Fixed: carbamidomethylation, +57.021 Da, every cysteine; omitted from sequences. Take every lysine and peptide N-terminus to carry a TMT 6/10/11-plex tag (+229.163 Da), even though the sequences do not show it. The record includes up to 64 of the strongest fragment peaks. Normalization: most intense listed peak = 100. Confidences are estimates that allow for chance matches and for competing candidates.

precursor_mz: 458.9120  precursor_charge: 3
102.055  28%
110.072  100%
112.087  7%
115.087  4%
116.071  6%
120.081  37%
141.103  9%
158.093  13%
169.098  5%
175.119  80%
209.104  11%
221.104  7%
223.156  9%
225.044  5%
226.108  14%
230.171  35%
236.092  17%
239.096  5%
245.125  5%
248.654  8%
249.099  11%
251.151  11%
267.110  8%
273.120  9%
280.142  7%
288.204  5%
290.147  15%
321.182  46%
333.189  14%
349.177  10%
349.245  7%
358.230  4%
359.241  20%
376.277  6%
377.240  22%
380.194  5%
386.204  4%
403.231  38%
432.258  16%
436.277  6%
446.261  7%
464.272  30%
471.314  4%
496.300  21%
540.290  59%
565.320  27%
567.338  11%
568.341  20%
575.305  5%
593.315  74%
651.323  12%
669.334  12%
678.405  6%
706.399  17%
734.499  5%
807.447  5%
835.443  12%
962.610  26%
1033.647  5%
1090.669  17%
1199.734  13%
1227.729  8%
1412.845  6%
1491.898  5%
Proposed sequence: FSELEHLDR
Match confidence: 99%
Not ruled out: n/a
PTMs: only the fixed ones
Calculated monoisotopic mass: 1373.7142 Da
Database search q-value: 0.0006
Protein: TGF-beta receptor type-2 (TGFBR2, P37173)
Protein's organism: Homo sapiens
Stretches of unproven order: none
Marked peaks: 175.119 (y1); 290.147 (y2); 403.231 (y3); 540.290 (y4); 669.334 (y5); 377.240 (b1); 464.272 (b2); 593.315 (b3); 706.399 (b4); 835.443 (b5); 158.093 (y1-NH3); 273.120 (y2-NH3); 386.204 (y3-NH3); 651.323 (y5-H2O); 446.261 (b2-H2O); 575.305 (b3-H2O); 349.245 (a1); 436.277 (a2); 565.320 (a3); 678.405 (a4); 807.447 (a5); 223.156 (int(HL-CO)); 249.099 (int(EH-H2O)); 251.151 (int(HL)); 267.110 (int(EH)); 380.194 (int(LEH)); 102.055 (immonium E); 110.072 (immonium H); 112.087 (immonium R-NH3); 120.081 (immonium F); 230.171 (cleaved tag)

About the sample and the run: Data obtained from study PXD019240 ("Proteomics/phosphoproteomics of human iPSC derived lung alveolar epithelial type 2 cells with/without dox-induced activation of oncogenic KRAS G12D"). The sample under study is from Homo sapiens. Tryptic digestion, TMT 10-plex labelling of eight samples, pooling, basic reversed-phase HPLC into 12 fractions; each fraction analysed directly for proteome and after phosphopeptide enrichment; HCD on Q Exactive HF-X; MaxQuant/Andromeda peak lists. For digestion, trypsin was used. Run on Q Exactive HF-X. Fragments with a clear isotope pattern were recalculated as singly charged ions.